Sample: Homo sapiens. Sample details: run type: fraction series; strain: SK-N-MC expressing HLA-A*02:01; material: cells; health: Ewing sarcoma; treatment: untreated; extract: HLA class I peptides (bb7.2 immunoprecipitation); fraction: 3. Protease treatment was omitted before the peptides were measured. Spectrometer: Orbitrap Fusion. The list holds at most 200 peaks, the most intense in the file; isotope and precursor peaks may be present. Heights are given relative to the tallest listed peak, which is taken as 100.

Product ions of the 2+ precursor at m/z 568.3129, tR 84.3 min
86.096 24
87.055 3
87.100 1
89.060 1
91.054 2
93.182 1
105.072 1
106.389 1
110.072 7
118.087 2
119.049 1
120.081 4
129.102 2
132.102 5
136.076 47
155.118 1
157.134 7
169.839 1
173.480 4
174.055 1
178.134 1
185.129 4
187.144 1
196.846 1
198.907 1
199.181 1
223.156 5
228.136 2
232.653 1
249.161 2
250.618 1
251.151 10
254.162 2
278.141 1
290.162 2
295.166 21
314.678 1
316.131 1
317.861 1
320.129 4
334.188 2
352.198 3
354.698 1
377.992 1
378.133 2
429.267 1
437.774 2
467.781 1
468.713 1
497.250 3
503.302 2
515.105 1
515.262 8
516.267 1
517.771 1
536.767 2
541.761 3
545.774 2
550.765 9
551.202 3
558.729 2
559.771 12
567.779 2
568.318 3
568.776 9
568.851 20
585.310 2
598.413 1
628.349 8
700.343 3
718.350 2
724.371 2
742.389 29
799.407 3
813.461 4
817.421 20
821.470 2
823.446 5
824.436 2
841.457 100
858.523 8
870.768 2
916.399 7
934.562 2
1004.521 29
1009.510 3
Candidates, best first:
1. HLTYLNVYL, probability 0.99
Modified residues: none
Molecular formula: C55H82N12O14
Calculated monoisotopic mass: 1134.6073 Da
Precursor mass error: +3.4 ppm
Bond coverage: 7 of 8
Protein's organism: Homo sapiens
Order not fixed by the main ion series: H1-L2
Peak labels: b7 at 841.457, imm Y at 136.076, b8 at 1004.521, b6 at 742.389, imm L/I at 86.096, y2 at 295.166, b2 at 251.151, b4 at 515.262, b5 at 628.349, imm H at 110.072, y1 at 132.102, b7-H2O at 823.446, a2 at 223.156, a7 at 813.461, imm N at 87.055, b4-H2O at 497.250, b3 at 352.198, internal LN at 228.136, b3-H2O at 334.188, b7-NH3 at 824.436, b5^2 at 314.678, b4 iso1 at 516.267, imm L/I iso1 at 87.100